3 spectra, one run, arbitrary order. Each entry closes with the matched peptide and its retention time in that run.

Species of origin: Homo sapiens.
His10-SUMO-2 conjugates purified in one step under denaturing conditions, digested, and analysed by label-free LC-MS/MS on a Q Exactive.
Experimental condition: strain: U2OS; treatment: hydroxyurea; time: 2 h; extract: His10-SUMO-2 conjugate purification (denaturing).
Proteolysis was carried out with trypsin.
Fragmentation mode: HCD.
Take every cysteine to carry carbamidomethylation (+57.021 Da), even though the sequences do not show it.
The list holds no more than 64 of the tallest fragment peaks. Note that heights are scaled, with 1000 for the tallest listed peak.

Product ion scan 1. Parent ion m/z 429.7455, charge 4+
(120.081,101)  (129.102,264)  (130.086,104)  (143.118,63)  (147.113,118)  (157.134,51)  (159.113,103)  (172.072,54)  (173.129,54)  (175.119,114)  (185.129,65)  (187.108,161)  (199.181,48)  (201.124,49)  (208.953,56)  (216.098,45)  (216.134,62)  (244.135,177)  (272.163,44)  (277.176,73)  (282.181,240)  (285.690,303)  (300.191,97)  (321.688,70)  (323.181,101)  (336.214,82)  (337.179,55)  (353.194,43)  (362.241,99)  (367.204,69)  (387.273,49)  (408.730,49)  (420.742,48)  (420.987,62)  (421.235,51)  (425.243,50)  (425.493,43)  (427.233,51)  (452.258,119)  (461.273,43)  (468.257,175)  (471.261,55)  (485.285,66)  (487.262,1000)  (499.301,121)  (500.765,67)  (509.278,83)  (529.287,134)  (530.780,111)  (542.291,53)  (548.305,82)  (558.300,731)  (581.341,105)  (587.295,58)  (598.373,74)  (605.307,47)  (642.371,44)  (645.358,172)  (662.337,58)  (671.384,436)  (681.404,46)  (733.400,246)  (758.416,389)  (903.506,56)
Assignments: 147.113: y1+, 362.241: y3+, 499.301: y4+, 733.400: y6+, 367.204: y6++, 903.506: y8+, 452.258: y8++, 509.278: y9++, 485.285: b4+, 598.373: b5+, 129.102: y1-H2O+, 130.086: y1-NH3+, 500.765: y9-NH3++, 468.257: b4-NH3+, 581.341: b5-NH3+, 681.404: b6-H2O+, 427.233: b8-NH3++, 425.243: precursor-H2O++++, 425.493: precursor-NH3++++, 353.194: int(HSK), 120.081: imm(F)
Assignment: KREALTNGLSFHSKK
Estimated confidence: high, 99%
Elution time: 22.3 minutes

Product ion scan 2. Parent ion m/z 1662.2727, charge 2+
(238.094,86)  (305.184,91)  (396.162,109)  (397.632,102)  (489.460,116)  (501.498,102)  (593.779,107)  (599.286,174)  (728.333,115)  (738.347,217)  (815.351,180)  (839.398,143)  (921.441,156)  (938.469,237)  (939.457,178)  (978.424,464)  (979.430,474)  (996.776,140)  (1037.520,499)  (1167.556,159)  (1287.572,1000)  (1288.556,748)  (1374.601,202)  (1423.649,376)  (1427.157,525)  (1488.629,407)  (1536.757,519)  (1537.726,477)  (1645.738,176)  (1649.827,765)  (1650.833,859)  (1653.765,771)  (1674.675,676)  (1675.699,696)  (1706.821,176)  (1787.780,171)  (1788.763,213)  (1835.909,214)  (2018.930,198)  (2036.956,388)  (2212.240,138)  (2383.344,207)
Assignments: 305.184: y3+, 599.286: y5+, 728.333: y6+, 815.351: y7+, 978.424: y8+, 1287.572: y11+, 1374.601: y12+, 1488.629: y13+, 1674.675: y15+, 1787.780: y16+, 738.347: b6+, 839.398: b7+, 938.469: b8+, 1037.520: b9+, 1423.649: b12+, 1536.757: b13+, 1649.827: b14+, 1835.909: b16+, 2036.956: b18+, 921.441: b8-NH3+, 2018.930: b18-H2O+, 1653.765: precursor-NH3++, 396.162: int(YMT), 979.430: y8+ isotope, 1650.833: b14+ isotope
Assignment: KDIDHETVVEEQIIGENSPPDYSEYMTGK
Estimated confidence: high, 99%
Elution time: 62.8 minutes

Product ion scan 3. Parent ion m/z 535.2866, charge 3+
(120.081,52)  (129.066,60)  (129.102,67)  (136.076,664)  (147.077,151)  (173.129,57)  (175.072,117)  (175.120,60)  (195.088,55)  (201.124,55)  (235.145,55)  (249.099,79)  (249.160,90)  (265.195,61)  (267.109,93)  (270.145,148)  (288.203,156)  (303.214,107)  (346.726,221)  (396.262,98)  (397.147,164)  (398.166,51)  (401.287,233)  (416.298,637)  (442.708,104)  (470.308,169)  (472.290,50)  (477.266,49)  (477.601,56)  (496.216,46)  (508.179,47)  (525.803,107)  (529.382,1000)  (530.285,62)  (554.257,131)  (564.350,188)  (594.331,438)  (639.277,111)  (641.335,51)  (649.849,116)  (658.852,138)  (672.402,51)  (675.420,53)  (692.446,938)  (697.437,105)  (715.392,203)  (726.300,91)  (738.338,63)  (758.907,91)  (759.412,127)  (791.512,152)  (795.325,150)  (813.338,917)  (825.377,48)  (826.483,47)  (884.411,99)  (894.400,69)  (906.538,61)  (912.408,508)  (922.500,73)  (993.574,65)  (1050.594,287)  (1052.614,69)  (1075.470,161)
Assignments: 303.214: y2+, 416.298: y3+, 529.382: y4+, 265.195: y4++, 692.446: y5+, 346.726: y5++, 791.512: y6+, 396.262: y6++, 906.538: y7+, 993.574: y8+, 1050.594: y9+, 525.803: y9++, 594.331: y10++, 658.852: y11++, 715.392: y12++, 477.266: y12+++, 758.907: y13++, 175.072: b2+, 554.257: b5+, 813.338: b8+, 912.408: b9+, 1075.470: b10+, 129.102: y1-H2O+, 675.420: y5-NH3+, 649.849: y11-H2O++, 270.145: b3-H2O+, 795.325: b8-H2O+, 398.166: b8-H2O++, 894.400: b9-H2O+, 147.077: a2+, 884.411: a9+, 173.129: int(SL-CO), 195.088: int(HG), 201.124: int(SL), 249.099: int(EH-H2O), 267.109: int(EH), 397.147: int(HGSD), 136.076: imm(Y), 477.601: y12+++ isotope, 759.412: y13++ isotope
Assignment: SSLEHGSDVYLLRK
Estimated confidence: high, 99%
Elution time: 37.1 minutes